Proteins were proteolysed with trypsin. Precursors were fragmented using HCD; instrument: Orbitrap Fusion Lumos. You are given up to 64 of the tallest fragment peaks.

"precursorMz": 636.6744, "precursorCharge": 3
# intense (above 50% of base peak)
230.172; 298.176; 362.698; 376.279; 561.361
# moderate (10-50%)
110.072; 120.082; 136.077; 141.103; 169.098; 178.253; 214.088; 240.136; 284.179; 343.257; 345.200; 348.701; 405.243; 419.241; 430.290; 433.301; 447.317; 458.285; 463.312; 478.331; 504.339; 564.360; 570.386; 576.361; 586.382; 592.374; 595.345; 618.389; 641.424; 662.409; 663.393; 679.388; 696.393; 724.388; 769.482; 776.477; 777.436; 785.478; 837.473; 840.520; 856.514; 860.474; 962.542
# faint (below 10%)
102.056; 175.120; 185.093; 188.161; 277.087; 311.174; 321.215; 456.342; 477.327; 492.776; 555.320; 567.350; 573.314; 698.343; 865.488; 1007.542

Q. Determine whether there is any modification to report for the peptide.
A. Reportable modification: yes; a TMT 6/10/11-plex tag on the N-terminus, oxidation on M7 and a TMT 6/10/11-plex tag on K13.

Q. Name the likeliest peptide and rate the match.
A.
#1 (tmt)-DIHELFM(ox)DTGAGK(tmt), probability 99%

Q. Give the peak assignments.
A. {"imm(E)": 102.056, "imm(H)": 110.072, "imm(F)": 120.082, "cleaved tag": 230.172, "b3²⁺": 298.176, "b1": 345.200, "b4²⁺": 362.698, "y1": 376.279, "b5²⁺": 419.241, "a2": 430.290, "y2": 433.301, "b2": 458.285, "b6²⁺": 492.776, "y3": 504.339, "y4": 561.361, "a3": 567.350, "b3": 595.345, "y5": 662.409, "a4": 696.393, "b4": 724.388, "y6": 777.436, "b5": 837.473, "y7-CH4SO": 860.474, "y8-CH4SO": 1007.542}

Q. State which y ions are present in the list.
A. y1, y2, y3, y4, y5 and y6.

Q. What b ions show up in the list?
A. b1, b2, b3, b4, b5 and b6.

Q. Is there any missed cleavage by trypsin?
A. No missed sites.

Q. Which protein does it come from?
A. Chromosome partition protein Smc (smc, Q24U48), residues 131 to 143.